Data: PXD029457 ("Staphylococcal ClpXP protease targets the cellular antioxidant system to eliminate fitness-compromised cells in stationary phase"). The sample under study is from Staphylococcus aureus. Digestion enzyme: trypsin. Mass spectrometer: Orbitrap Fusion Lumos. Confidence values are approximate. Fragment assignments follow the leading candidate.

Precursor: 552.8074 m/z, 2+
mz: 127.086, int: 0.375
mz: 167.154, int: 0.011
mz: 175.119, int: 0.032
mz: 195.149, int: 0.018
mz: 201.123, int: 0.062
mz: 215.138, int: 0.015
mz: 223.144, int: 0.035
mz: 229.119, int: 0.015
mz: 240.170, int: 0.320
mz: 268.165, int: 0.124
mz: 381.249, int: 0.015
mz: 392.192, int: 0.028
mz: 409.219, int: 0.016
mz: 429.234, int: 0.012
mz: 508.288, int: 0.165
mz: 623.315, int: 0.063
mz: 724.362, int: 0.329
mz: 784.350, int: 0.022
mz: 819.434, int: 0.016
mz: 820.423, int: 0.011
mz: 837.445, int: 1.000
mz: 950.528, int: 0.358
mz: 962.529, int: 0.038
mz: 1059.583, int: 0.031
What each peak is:
175.119 → y1
409.219 → y3
508.288 → y4
623.315 → y5
724.362 → y6
837.445 → y7
950.528 → y8
268.165 → b2
381.249 → b3
392.192 → y3-NH3
819.434 → y7-H2O
820.423 → y7-NH3
127.086 → a1
240.170 → a2
215.138 → int. IT
429.234 → int. ITDV
Peptide call: [Carbamidomethyl]-PIITDVYAR, 0.75